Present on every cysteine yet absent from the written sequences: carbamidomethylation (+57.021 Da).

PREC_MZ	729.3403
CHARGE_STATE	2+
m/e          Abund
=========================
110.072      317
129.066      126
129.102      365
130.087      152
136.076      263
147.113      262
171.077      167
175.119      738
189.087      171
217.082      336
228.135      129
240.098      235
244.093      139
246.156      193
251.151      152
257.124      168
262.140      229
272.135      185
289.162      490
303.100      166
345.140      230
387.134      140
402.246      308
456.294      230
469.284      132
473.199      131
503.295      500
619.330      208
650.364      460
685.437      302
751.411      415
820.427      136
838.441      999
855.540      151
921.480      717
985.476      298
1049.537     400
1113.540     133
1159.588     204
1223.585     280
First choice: TDQQM[+15.9949]STFTINR
ID confidence: 99%
Chemical formula: C59H96N18O23S
Precursor error: +3.0 ppm
Explained intensity: 65%
Bonds covered: 10 of 11
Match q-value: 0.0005
Precursor neutral mass: 1456.666 Da
Stretches of unproven order: T1-D2
Labelled peaks:
- y1, 175.119
- y2, 289.162
- y3, 402.246
- y4, 503.295
- y5, 650.364
- y6, 751.411
- y7, 838.441
- y8, 985.476
- y9, 1113.540
- b2, 217.082
- b3, 345.140
- b4, 473.199
- y2-NH3, 272.135
- y7-H2O, 820.427
- y8-CH4SO, 921.480
- y9-CH4SO, 1049.537
- y10-H2O, 1223.585
- a2, 189.087
- IN internal, 228.135
- DQ internal, 244.093
- QQ internal, 257.124

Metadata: Species listed for the study: Spodoptera frugiperda and Trichoplusia ni. Digestion protease: trypsin. These are deconvoluted peaks, so an ion of higher charge, the precursor included, can appear at its 1+ m/z.